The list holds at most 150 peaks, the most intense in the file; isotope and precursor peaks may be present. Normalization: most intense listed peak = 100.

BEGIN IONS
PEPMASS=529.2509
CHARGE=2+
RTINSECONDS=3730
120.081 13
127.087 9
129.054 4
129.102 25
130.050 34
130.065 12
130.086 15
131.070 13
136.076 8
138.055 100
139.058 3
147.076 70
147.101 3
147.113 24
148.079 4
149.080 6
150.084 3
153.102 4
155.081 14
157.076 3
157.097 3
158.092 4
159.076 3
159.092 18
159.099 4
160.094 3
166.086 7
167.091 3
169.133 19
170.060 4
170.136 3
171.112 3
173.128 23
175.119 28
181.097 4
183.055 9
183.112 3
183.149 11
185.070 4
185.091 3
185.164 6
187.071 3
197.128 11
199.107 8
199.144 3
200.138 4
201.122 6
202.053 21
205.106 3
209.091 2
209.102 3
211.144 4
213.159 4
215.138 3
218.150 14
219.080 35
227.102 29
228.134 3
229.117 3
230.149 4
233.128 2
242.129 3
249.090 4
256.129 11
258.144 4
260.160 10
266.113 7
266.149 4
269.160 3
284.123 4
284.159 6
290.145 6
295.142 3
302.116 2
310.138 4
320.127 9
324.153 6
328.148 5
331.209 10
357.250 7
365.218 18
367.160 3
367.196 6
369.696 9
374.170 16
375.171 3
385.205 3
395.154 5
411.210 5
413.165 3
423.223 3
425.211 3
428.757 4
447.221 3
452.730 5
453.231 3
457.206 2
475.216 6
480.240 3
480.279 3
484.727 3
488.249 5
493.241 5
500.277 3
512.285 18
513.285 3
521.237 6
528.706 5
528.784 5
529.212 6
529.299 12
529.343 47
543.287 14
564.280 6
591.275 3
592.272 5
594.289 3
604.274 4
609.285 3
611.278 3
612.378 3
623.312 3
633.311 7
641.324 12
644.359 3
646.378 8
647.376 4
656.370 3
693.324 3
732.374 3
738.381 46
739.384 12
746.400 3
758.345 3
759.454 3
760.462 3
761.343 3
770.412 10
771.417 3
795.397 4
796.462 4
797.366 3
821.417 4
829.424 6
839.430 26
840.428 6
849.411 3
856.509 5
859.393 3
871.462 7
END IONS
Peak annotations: y1 = 147.113, y2 = 218.150, y3 = 365.218, y4 = 512.285, y5 = 641.324, y6 = 738.381, y6++ = 369.696, y7 = 839.430, b2 = 219.080, b3 = 320.127, y1-H2O = 129.102, y1-NH3 = 130.086, y2-H2O = 200.138, y2-NH3 = 201.122, y5-H2O = 623.312, y7-H2O = 821.417, y7-H2O++ = 411.210, y8-H2O++ = 484.727, b2-CH4SO = 155.081, b3-CH4SO = 256.129, b3-H2O = 302.116, internal-TPE-H2O = 310.138, internal-TPE = 328.148, internal-PEF = 374.170, internal-TPEF = 475.216, internal-PEFF = 521.237, internal-PEFFA = 592.272, imm. F = 120.081, internal-PEF 13C = 375.171, y4 13C = 513.285, y6 13C = 739.384, y7 13C = 840.428
Suggested sequence: AM(ox)TPEFFAK (prob. 0.90)
Calculated mass: 1056.4950 Da | Matched intensity: 30% | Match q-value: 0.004 | From protein: Enoyl-CoA hydratase (AXG93_3545s1120, A0A176VW16) | Protein positions: 244-252 | Organism: Marchantia polymorpha
Likely also present: WTNLPDGVR, 2+, precursor 529.27. Ions: y1 = 175.119, y3 = 331.209, y5 = 543.287, y6 = 656.370, y7 = 770.412, y8 = 871.462

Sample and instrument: Species of origin: Marchantia polymorpha. The proteins underwent trypsin digestion. Acquisition: HCD on Orbitrap Exploris 480.